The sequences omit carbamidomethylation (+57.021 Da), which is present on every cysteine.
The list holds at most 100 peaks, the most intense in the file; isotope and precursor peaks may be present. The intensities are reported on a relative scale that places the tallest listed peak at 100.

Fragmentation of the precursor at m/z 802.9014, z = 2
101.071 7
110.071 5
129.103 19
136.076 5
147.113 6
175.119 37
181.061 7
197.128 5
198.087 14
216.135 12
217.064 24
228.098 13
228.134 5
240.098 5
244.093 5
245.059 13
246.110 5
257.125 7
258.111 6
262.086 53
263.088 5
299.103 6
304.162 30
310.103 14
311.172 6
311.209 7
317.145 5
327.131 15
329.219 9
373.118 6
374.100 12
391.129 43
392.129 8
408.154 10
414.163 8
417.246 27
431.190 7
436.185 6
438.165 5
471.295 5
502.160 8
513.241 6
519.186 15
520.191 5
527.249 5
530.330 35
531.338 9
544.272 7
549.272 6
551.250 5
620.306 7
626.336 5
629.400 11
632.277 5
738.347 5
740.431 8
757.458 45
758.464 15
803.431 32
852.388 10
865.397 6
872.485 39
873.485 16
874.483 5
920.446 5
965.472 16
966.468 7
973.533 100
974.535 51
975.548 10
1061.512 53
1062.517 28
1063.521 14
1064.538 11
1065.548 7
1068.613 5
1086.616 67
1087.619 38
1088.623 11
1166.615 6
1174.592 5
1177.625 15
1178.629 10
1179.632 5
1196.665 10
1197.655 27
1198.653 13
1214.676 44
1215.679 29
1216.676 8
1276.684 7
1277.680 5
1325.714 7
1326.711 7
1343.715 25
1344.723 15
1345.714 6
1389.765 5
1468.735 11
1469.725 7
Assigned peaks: imm. Q = 101.071, y1 = 175.119, b2-CH4SO = 198.087, int QV = 228.134, int EQ-H2O = 240.098, int NE = 244.093, b2-NH3 = 245.059, int EQ = 258.111, b2 = 262.086, b2 M+1 = 263.088, y2 = 304.162, b3-CH4SO = 327.131, b3-H2O = 373.118, b3-NH3 = 374.100, b3 = 391.129, b3 M+1 = 392.129, y3 = 417.246, b4-NH3 = 502.160, b4 = 519.186, b4 M+1 = 520.191, y4 = 530.330, y4 M+1 = 531.338, y5 = 629.400, b5 = 632.277, y6-NH3 = 740.431, y6 = 757.458, y6 M+1 = 758.464, y7 = 872.485, y7 M+1 = 873.485, y7 M+2 = 874.483, y8 = 973.533, y8 M+1 = 974.535, y9-H2O = 1068.613, y9 = 1086.616, y9 M+1 = 1087.619, y9 M+2 = 1088.623, y10-H2O = 1196.665, y10-NH3 = 1197.655, y10-NH3 M+1 = 1198.653, y10 = 1214.676, y10 M+1 = 1215.679, y10 M+2 = 1216.676, y11-H2O = 1325.714, y11-H2O M+1 = 1326.711, y11 = 1343.715, y11 M+1 = 1344.723
Possible peptides:
1. M(ox)NEQLTDQVLIER (99%)
Precursor error: +0.4 ppm
Matched intensity: 65%
Backbone bonds with an ion: 11 of 12
Taxon: Vibrio cholerae
Neutral mass: 1603.788 Da
Probably mixed in: SKLVLVLNCGSSSLK, charge 2, m/z 802.96; its peaks: y1 = 147.113, b2 = 216.135, b3 = 329.219, y7 = 738.347, y8 = 852.388, y9 = 965.472, y10 = 1064.538, y11 = 1177.625, b13 = 1345.714

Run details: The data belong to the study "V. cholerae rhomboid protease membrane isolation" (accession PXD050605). The origin of the sample is Vibrio cholerae O1 biovar El Tor str. N16961. Sample details: strain: N16961; material: membrane fraction; fraction: gel band 10. Cleavage enzyme: trypsin. MS instrument: Orbitrap Fusion Lumos.